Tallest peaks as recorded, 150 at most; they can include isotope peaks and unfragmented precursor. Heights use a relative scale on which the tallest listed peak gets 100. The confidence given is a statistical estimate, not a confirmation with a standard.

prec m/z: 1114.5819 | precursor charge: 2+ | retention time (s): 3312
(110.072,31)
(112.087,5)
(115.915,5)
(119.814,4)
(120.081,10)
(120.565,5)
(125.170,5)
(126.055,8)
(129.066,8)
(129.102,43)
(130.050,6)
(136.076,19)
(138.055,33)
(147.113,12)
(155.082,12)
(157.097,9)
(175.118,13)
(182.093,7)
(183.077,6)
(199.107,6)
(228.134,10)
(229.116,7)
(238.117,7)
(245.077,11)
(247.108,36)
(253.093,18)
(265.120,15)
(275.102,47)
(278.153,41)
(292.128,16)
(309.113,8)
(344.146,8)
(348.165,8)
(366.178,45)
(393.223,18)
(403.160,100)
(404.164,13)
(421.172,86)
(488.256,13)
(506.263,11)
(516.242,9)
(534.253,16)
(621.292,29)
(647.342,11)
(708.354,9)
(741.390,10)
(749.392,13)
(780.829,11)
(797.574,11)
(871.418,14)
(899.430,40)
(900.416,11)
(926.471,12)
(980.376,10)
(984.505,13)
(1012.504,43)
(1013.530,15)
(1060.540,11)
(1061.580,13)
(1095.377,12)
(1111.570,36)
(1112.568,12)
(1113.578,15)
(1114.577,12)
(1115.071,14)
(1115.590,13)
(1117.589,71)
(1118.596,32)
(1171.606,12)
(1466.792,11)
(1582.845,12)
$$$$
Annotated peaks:
y1 147.113
y2 278.153
y4 506.263
y5 621.292
y6 749.392
y10 1117.589
y13 1466.792
b3 421.172
b4 534.253
b5 647.342
b7 899.430
b8 1012.504
b9 1111.570
b16 2+ 926.471
y1-H2O 129.102
y4-H2O 488.256
b2-H2O 275.102
b3-H2O 403.160
b4-H2O 516.242
a2 265.120
p 2+ 1114.577
internal GP 155.082
internal VG 157.097
internal PT 199.107
internal ID 229.116
internal DE 245.077
internal DH 253.093
internal YQ 292.128
internal DEV 344.146
internal IDH 366.178
imm(H) 110.072
imm(Y) 136.076
b3-H2O iso1 404.164
b9 iso1 1112.568
b9 iso2 1113.578
p 2+ iso1 1115.071
y10 iso1 1118.596
Shortlist:
1. EYQIIDHLVGPTLKDEVMK [very high, 99%]
Modified residues: none
Formula: C100H162N24O31S
Calculated monoisotopic mass: 2227.1559 Da
Precursor error: -3.0 ppm
Explained intensity: 71%
Backbone bonds with an ion: 13 of 18
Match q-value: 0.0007
Observed mass: 2227.149 Da
Order taken from the database: E1-Q3, G10-L13

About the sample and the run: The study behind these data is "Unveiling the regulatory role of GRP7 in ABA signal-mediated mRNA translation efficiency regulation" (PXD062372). The material is from Arabidopsis thaliana. Sample details: material: seedlings, 3 days old; strain: Col-0; genotype: pACTIN2::FLAG-eL18y transgenic; extract: anti-FLAG immunoprecipitate; method: in-gel digest, nanoLC-MS/MS Q Exactive. Peptides were produced with trypsin as the protease. Fragmentation technique: HCD.